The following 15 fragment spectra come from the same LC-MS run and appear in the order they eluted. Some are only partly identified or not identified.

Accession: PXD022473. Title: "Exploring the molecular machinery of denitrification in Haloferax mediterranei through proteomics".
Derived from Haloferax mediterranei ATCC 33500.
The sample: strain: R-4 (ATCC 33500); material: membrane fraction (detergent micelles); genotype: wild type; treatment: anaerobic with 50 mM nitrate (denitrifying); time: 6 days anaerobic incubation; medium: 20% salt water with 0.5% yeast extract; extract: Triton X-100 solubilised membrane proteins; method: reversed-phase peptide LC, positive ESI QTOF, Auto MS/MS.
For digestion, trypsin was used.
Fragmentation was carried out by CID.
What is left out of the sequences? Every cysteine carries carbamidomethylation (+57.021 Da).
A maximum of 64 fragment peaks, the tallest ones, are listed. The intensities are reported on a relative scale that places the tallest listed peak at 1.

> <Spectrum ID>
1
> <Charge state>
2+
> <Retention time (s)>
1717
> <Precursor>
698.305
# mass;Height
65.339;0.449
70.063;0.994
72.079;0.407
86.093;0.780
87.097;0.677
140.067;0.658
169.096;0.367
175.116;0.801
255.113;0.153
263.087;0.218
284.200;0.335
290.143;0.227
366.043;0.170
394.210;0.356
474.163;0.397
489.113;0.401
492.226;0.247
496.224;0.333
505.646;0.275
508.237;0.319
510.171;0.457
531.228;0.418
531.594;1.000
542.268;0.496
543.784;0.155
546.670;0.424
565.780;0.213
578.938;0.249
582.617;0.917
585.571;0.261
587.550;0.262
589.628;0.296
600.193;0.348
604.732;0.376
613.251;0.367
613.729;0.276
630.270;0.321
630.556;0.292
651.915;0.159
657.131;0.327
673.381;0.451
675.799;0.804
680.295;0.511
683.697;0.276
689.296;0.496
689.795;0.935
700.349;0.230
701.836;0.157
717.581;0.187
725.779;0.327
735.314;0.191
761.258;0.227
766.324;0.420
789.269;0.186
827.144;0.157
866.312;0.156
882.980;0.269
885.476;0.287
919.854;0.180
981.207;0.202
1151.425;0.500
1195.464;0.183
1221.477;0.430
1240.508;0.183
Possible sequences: no reliable match
Precursor neutral mass: 1394.595 Da

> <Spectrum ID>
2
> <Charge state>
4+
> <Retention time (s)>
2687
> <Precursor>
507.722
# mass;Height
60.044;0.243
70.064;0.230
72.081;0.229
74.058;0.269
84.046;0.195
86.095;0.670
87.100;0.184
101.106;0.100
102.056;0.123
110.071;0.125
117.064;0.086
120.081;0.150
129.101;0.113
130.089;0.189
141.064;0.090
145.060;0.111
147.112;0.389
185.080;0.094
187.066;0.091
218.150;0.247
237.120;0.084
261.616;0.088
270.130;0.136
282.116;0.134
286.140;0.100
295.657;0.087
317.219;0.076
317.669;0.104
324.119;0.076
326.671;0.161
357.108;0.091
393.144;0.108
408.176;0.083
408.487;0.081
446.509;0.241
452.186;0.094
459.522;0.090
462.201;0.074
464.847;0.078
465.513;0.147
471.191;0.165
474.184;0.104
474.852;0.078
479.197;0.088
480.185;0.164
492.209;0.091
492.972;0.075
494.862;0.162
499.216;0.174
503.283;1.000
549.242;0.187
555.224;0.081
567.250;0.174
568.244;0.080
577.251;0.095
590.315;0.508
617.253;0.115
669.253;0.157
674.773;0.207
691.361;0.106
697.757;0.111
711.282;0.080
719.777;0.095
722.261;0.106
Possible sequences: {"GSHSPTLDFQNDTSGEVAK with a calcium ion in place of two protons (+37.947 Da) (unlocalised)": "fairly high"}
Protein match: ABC transporter substrate-binding protein (oppA, I3R270)
Position in protein: 69-87
Precursor neutral mass: 2026.859 Da
Fragment annotation:
Imm-S: 60.04
Imm-P: 70.06
Imm-V: 72.08
Imm-L/I: 86.10
Imm-K: 101.11
Imm-E: 102.06
Imm-H: 110.07
a2: 117.06
Imm-F: 120.08
y1-H2O: 129.10
b2: 145.06
y1: 147.11
b4++: 185.08
y2: 218.15
b3: 282.12
internal SPT: 286.14
y6++: 295.66
y3: 317.22
y5: 503.28
b6-H2O: 549.24
b6: 567.25
y6: 590.32
y11++: 617.25
b12++: 669.25
y12++: 674.77
y7: 691.36
b13-NH3++: 711.28
b13++: 719.78

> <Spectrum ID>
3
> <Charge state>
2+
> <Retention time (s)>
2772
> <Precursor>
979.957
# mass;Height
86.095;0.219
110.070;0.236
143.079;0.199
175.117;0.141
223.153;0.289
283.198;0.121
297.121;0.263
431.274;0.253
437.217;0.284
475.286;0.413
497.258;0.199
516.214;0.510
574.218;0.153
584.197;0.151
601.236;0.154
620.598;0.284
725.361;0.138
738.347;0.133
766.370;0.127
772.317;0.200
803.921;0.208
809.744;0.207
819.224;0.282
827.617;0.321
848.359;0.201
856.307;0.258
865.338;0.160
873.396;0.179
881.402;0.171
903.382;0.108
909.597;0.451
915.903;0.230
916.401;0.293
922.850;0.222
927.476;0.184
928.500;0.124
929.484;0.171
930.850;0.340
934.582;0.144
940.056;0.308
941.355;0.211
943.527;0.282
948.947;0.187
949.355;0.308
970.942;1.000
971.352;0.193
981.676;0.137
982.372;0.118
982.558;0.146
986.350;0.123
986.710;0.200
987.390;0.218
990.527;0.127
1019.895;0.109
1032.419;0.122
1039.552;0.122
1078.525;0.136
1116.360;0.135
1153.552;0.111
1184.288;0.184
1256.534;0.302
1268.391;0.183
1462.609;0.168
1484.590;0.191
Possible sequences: {"TLIHGEDDEHSLDGITGK with a sodium ion in place of a proton (+21.982 Da) (unlocalised)": "very low"}
Precursor neutral mass: 1957.899 Da
Fragment annotation:
Imm-L/I: 86.10
Imm-H: 110.07
y5: 475.29
b7: 766.37
b8: 881.40
y9: 927.48
precursor-H2O++: 970.94
b9: 1032.42
y10: 1078.53
b11: 1256.53

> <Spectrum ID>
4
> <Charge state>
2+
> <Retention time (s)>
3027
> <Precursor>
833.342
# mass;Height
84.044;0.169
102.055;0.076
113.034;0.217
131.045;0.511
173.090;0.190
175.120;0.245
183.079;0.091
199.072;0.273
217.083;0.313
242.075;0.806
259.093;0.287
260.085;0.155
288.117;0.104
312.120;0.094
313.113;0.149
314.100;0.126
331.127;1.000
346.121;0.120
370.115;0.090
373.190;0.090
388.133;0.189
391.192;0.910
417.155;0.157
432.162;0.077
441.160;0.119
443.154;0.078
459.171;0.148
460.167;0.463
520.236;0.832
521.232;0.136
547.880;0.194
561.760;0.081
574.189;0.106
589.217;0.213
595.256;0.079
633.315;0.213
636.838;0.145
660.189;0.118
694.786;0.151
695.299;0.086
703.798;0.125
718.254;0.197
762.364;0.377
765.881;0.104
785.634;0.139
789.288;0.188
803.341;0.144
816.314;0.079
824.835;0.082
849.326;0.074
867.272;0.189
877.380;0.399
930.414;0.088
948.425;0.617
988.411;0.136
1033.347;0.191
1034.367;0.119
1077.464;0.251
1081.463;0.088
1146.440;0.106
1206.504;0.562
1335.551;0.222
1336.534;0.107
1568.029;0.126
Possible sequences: {"(carb)-SEAEEEADELESER": "fairly high"}
Mods: carbamylation on the N-terminus
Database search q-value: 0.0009
Protein match: ATP synthase subunit H (atpH, I3R1C5)
Position in protein: 44-57
Precursor neutral mass: 1664.669 Da
Fragment annotation:
Imm-E-H2O: 84.04
Imm-E: 102.06
b1: 131.05
y1: 175.12
internal ES-H2O: 199.07
internal ES: 217.08
b2-H2O: 242.08
internal EE: 259.09
b2: 260.09
b3-H2O: 313.11
b3: 331.13
internal ESE: 346.12
y3-H2O: 373.19
internal EEE: 388.13
y3: 391.19
internal EAEE: 459.17
b4: 460.17
y4: 520.24
b5: 589.22
y10-NH3++: 595.26
y5: 633.32
y12-H2O++: 694.79
y12-NH3++: 695.30
y12++: 703.80
b6: 718.25
y6: 762.36
b7: 789.29
precursor-NH3++: 824.84
y7: 877.38
y8-H2O: 930.41
y8: 948.43
b9: 1033.35
y9: 1077.46
b10: 1146.44
y10: 1206.50
y11: 1335.55

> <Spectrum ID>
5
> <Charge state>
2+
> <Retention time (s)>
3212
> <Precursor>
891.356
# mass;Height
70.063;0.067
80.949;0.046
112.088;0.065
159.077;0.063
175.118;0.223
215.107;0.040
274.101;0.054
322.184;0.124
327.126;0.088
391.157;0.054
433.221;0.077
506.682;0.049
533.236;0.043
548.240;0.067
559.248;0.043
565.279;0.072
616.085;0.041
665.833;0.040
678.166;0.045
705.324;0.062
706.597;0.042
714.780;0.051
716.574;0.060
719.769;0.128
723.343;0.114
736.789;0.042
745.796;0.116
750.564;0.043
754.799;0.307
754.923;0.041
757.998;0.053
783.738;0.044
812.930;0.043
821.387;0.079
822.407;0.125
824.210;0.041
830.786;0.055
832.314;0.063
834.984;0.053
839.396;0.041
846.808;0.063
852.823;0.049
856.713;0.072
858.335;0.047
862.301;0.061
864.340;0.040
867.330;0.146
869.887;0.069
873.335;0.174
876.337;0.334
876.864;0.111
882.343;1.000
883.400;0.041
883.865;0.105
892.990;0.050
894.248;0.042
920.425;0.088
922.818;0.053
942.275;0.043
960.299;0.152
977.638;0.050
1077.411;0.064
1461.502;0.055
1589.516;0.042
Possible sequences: {"ASDAFEGEDVSANEFR plus a potassium ion in place of a proton (+37.956 Da), site not determined": "low"}
Precursor neutral mass: 1780.697 Da
Fragment annotation:
Imm-R-NH3: 112.09
b2: 159.08
y1: 175.12
b3: 274.10
y2: 322.18
b4-H2O: 327.13
internal NEF: 391.16
y3-H2O: 433.22
y4-NH3: 548.24
y4: 565.28
y6-H2O: 705.32
y6: 723.34
y13-H2O++: 745.80
y13++: 754.80
y7: 822.41
precursor-H2O++: 882.34
y8-NH3: 920.43
b9-H2O: 942.28
b9: 960.30

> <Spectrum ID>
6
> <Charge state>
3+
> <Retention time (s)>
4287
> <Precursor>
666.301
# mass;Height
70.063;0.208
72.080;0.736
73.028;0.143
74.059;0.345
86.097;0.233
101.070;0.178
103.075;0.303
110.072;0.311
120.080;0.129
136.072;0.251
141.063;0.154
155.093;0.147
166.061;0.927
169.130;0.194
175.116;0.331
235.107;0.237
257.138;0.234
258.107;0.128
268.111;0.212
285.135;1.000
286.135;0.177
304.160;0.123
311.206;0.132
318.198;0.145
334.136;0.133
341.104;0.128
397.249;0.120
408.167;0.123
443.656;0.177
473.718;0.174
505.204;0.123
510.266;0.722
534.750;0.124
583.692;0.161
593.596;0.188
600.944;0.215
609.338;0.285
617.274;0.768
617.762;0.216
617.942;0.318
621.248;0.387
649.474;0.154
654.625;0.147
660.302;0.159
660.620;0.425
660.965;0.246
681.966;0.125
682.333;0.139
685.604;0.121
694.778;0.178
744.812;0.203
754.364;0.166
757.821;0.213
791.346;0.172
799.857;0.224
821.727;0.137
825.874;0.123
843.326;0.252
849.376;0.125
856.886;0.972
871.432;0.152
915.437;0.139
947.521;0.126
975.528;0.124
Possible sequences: {"FHNGEEFTAADFVATYR and a sodium ion in place of a proton (+21.982 Da), position not fixed by the fragments": "low"}
Precursor neutral mass: 1995.881 Da
Fragment annotation:
Imm-V: 72.08
Imm-T: 74.06
Imm-H: 110.07
Imm-F: 120.08
y1: 175.12
a2: 257.14
internal AAD: 258.11
b2: 285.14
y4: 510.27
y5: 609.34
y16+++: 617.27
b11++: 621.25
precursor-H2O+++: 660.30
precursor-NH3+++: 660.62
b12++: 694.78
y14-NH3++: 791.35
y14++: 799.86
y15++: 856.89
y7: 871.43

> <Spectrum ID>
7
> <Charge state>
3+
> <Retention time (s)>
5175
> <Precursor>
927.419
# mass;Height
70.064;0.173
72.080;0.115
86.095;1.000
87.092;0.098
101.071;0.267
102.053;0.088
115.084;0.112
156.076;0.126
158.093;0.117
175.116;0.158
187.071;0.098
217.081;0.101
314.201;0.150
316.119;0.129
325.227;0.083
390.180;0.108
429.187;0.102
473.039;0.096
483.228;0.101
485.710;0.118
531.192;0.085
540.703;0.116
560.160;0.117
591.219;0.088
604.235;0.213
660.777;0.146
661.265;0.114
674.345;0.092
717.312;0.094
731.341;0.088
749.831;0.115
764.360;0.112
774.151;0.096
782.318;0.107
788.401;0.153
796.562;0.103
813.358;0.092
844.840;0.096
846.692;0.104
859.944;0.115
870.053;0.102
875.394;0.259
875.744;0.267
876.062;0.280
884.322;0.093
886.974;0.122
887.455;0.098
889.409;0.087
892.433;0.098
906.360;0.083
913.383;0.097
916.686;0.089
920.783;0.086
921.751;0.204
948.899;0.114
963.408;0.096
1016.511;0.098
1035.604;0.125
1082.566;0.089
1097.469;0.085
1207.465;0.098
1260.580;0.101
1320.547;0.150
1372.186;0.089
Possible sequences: {"EGEIEM(ox)DMQQILSDEEVNDK(carb)NVR": "very low", "EGEIEMDM(ox)QQILSDEEVNDK(carb)NVR": "very low"}
Precursor neutral mass: 2779.235 Da
Fragment annotation, taking the likeliest candidate:
Imm-V: 72.08
Imm-L/I: 86.10
Imm-Q: 101.07
a1: 102.05
y1-NH3: 158.09
y1: 175.12
b2: 187.07
b3: 316.12
y5: 674.35
y6: 788.40
y7: 887.46
precursor-NH3+++: 921.75
y8: 1016.51
b10: 1207.47
y10: 1260.58
b11: 1320.55

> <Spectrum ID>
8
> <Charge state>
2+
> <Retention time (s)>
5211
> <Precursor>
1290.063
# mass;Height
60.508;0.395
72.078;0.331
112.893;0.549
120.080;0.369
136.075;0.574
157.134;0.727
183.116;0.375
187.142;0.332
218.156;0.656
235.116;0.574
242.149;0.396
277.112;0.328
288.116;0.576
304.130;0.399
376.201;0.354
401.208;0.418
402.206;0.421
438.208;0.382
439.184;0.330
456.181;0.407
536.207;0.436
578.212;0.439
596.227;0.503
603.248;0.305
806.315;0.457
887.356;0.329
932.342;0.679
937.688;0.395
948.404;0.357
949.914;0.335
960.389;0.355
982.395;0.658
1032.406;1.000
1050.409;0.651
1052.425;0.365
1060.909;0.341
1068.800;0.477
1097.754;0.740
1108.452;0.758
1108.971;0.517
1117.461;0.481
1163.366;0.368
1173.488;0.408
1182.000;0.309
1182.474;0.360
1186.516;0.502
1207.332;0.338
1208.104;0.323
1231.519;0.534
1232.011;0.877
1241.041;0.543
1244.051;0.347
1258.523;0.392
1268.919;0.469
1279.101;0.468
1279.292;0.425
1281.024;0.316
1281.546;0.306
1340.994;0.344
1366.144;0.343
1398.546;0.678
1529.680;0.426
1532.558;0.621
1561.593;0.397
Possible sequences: {"GTYEYYCIPHEMN(deam)GM(ox)VGTIEVV": "low", "GTYEYYCIPHEM(ox)N(deam)GMVGTIEVV": "very low"}
Precursor neutral mass: 2578.111 Da
Fragment annotation, taking the likeliest candidate:
Imm-V: 72.08
Imm-Y: 136.08
b3-H2O: 304.13
b5-H2O: 596.23
b15++: 932.34
b8-H2O: 1032.41
b8: 1050.41
b18++: 1060.91
b19-H2O++: 1108.45
b19++: 1117.46
b21++: 1231.52
b21++ isotope: 1232.01
precursor-H2O++: 1281.02
precursor-NH3++: 1281.55
y14: 1529.68

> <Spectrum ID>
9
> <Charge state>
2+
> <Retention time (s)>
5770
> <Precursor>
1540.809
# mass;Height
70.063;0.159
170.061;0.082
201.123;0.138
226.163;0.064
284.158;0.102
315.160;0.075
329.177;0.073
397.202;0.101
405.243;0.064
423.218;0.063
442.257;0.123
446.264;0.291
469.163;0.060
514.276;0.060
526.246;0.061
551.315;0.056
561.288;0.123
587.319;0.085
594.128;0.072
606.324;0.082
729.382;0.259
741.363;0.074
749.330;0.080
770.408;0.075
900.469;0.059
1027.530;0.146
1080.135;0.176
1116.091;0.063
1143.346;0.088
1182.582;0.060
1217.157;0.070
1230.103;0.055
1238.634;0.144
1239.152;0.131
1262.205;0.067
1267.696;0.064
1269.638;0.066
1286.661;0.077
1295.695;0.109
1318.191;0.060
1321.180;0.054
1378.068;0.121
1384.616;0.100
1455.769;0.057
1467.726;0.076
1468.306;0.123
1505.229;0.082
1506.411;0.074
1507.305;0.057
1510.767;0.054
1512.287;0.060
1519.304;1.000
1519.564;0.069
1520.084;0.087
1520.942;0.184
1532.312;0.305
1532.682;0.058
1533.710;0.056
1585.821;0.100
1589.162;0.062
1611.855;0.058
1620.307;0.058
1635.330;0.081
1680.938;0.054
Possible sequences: none found
Precursor neutral mass: 3079.603 Da

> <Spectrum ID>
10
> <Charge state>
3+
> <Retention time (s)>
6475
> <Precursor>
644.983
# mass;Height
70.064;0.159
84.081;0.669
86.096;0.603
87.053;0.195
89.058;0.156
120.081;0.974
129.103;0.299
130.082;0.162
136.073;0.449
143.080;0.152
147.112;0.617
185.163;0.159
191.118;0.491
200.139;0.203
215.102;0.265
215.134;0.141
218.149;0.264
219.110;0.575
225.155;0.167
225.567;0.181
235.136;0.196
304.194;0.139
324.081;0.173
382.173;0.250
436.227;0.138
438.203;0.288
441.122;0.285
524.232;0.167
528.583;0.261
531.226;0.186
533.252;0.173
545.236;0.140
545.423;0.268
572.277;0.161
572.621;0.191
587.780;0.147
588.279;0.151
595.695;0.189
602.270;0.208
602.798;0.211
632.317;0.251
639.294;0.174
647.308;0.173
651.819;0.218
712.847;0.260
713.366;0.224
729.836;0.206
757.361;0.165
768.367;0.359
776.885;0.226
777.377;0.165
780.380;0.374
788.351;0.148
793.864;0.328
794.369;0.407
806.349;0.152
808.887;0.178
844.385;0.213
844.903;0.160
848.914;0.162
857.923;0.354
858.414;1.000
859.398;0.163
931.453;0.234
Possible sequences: {"AFYEQLLEGLVVGEEAK plus a calcium ion in place of two protons (+37.947 Da), site not determined": "low"}
Precursor neutral mass: 1931.927 Da
Fragment annotation:
Imm-K-NH3: 84.08
Imm-L/I: 86.10
Imm-F: 120.08
Imm-Y: 136.07
y1: 147.11
a2: 191.12
y2-H2O: 200.14
y2: 218.15
b2: 219.11
b3: 382.17
y5: 533.25
y15+++: 572.28
y6: 632.32
precursor-NH3+++: 639.29
y7-H2O: 713.37
y15-H2O++: 848.91
y15++: 857.92
y16++: 931.45

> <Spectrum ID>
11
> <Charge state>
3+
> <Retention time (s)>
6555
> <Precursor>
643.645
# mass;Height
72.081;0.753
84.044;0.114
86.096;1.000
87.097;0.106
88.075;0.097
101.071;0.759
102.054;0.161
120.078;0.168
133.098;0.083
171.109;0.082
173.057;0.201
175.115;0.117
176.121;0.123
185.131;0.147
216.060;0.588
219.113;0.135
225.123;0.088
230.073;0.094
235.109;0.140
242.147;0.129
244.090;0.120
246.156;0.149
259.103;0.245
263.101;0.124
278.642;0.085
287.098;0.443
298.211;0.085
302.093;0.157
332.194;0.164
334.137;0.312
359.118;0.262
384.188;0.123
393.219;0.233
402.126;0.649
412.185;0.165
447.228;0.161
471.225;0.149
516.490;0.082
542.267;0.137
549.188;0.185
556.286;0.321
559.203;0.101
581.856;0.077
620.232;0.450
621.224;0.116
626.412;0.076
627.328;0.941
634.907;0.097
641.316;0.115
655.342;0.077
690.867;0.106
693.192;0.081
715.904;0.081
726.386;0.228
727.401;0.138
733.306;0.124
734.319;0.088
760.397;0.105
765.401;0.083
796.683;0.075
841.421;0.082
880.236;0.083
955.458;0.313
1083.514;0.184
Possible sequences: {"(carb)-GDADFALIQNDVAYFAR": "fairly high"}
Mods: carbamylation on the N-terminus
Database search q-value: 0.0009
Protein match: C4-dicarboxylate ABC transporter substrate-binding protein (imp, I3R8S8)
Position in protein: 106-122
Precursor neutral mass: 1927.913 Da
Fragment annotation:
Imm-V: 72.08
Imm-Q-NH3: 84.04
Imm-L/I: 86.10
Imm-Q: 101.07
Imm-F: 120.08
b2: 216.06
internal FA: 219.11
internal AY: 235.11
internal IQ: 242.15
y2: 246.16
a3: 259.10
internal DF: 263.10
b3: 287.10
internal ALI: 298.21
internal FAL: 332.19
internal ADF: 334.14
y3: 393.22
b4: 402.13
y9++: 542.27
b5: 549.19
y4: 556.29
b6: 620.23
y5: 627.33
y11++: 655.34
y12++: 690.87
y6: 726.39
b7: 733.31
y7: 841.42
y8: 955.46
y9: 1083.51

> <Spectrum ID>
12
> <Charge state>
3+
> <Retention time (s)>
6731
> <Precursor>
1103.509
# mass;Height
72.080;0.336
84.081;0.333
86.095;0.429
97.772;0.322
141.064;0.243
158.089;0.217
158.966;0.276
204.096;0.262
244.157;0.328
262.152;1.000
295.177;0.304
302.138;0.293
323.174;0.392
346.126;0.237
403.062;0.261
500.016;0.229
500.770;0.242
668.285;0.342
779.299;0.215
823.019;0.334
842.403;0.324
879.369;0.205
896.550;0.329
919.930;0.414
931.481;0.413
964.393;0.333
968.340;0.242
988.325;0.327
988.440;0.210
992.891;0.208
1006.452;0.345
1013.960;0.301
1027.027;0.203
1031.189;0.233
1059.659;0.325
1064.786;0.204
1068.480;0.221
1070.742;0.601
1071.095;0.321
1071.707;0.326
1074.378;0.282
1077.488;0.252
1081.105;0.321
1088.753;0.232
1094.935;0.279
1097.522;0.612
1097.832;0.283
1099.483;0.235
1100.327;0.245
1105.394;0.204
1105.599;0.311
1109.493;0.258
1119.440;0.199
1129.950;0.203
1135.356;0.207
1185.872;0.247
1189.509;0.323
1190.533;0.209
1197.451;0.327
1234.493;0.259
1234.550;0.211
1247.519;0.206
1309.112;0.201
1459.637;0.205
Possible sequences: {"AEEIRQDGQEQADDIIAAAESDAENILESR with a sodium ion in place of a proton (+21.982 Da) (unlocalised)": "low"}
Precursor neutral mass: 3307.505 Da
Fragment annotation:
Imm-L/I: 86.10
y1-NH3: 158.09
y2: 262.15
y17++: 919.93
y8: 931.48
y9: 1068.48
b20++: 1077.49
precursor-NH3+++: 1097.83
b22++: 1189.51
b27++: 1459.64

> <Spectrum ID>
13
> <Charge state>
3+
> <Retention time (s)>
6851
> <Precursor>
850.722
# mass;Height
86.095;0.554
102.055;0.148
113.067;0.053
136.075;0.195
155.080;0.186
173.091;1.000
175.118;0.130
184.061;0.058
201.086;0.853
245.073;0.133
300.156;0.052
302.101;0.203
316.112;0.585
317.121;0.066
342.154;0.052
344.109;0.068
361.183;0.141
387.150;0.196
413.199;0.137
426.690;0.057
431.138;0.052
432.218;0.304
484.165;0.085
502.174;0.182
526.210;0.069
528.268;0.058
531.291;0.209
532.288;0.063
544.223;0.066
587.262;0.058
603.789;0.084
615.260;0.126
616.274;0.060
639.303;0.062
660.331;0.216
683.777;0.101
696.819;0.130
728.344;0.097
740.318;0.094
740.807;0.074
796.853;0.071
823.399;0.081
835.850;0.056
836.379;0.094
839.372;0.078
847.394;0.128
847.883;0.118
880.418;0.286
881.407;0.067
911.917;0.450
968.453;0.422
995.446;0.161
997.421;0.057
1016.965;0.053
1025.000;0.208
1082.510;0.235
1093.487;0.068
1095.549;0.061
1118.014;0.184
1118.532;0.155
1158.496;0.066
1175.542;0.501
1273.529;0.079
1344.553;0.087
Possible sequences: not identified
Precursor neutral mass: 2549.144 Da

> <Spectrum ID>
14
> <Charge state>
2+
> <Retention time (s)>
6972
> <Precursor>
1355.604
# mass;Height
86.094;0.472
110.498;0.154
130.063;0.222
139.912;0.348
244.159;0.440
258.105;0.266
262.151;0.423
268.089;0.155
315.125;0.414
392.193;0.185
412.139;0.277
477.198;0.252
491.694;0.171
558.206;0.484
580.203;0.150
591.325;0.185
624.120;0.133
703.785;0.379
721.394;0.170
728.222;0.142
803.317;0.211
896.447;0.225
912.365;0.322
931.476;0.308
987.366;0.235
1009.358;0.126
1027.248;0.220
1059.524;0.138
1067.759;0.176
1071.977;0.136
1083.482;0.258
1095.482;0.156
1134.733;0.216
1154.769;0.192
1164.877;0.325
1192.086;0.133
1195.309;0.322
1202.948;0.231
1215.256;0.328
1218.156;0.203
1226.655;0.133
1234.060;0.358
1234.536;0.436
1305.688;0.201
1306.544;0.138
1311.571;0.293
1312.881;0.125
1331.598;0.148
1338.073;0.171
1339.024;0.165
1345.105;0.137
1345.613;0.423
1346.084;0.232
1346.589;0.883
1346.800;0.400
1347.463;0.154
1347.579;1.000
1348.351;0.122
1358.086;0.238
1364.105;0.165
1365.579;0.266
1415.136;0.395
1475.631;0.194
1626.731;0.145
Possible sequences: unidentified
Precursor neutral mass: 2709.193 Da

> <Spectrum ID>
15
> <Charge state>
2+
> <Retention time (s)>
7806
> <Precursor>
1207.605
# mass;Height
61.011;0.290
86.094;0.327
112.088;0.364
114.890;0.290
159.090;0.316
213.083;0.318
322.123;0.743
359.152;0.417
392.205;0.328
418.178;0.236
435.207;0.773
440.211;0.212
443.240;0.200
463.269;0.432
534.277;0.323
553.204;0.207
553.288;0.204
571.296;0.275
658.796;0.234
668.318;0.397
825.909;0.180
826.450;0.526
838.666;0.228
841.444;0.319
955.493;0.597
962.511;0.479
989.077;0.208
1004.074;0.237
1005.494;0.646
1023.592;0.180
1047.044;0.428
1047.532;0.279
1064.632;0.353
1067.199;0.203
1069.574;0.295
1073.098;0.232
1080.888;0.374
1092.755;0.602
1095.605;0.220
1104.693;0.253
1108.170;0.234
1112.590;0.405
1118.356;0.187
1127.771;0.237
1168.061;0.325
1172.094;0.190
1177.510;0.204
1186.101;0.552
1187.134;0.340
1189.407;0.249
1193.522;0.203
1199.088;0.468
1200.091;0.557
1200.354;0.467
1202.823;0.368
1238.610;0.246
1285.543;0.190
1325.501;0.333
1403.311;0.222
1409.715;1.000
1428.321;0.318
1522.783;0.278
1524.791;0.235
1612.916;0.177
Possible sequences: {"(carb)-FMLVDDKLPELDNVASYVFR": "very low"}
Precursor neutral mass: 2413.195 Da
Fragment annotation:
Imm-L/I: 86.09
Imm-R-NH3: 112.09
b2: 322.12
b3: 435.21
b4: 534.28
y7: 841.44
y8: 955.49
b8: 1005.49
y18++: 1047.04
y19++: 1112.59
precursor-NH3++: 1199.09
y12: 1409.72
y13: 1522.78